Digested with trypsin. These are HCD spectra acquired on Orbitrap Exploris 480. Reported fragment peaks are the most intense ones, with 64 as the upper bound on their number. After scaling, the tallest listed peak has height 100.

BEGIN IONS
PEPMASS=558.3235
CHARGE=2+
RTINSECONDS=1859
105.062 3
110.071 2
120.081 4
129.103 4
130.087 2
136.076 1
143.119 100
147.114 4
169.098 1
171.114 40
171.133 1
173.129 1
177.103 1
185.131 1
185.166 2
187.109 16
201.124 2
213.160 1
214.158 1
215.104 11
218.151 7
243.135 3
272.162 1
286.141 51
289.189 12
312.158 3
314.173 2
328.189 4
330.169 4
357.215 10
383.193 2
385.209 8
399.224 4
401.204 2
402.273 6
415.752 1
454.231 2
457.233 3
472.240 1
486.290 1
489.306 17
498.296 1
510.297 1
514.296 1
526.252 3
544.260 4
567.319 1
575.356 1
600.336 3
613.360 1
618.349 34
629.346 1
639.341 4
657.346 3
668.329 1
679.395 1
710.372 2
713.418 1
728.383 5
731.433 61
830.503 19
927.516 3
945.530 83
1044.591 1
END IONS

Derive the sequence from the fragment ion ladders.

The neutral mass is 1114.632 Da for the 2+ precursor at m/z 558.3235.

y series, C-terminal residue first, counted from water plus a proton (19.018):
y1 147.114: +128.096 = K
y2 218.151: +71.037 = A
y3 289.189: +71.038 = A
y4 402.273: +113.084 = L/I
y5 489.306: +87.033 = S
y6 618.349: +129.043 = E
y7 731.433: +113.084 = L/I
y8 830.503: +99.070 = V
y9 945.530: +115.027 = D
y10 1044.591: +99.061 = V
Delta (MH+ - last y): 71.05 = A

b ladder, read from the N-terminal end, beginning with a proton (1.007):
b2 171.114: +170.107 = a gap consistent with A + V, or G + L/I
b3 286.141: +115.027 = D
b4 385.209: +99.068 = V
b5 498.296: +113.087 = L/I

The peptide AVDVLESLAAK is the match, with a theoretical mass of 1114.623 Da. Telling L from I takes more than these masses.

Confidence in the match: firm
Fragment ions:
mz,ion
147.114,y1
218.151,y2
289.189,y3
402.273,y4
489.306,y5
618.349,y6
731.433,y7
830.503,y8
415.752,y8(2+)
945.530,y9
1044.591,y10
171.114,b2
286.141,b3
385.209,b4
498.296,b5
129.103,y1-H2O
130.087,y1-NH3
201.124,y2-NH3
272.162,y3-NH3
600.336,y6-H2O
713.418,y7-H2O
357.215,y7-H2O(2+)
927.516,y9-H2O
143.119,a2
185.131,int LA
185.166,int VL-CO
187.109,int VD-CO
213.160,int VL
215.104,int VD
243.135,int LE
312.158,int LES-H2O
314.173,int VDV
328.189,int DVL
330.169,int LES
401.204,int ESLA
457.233,int DVLE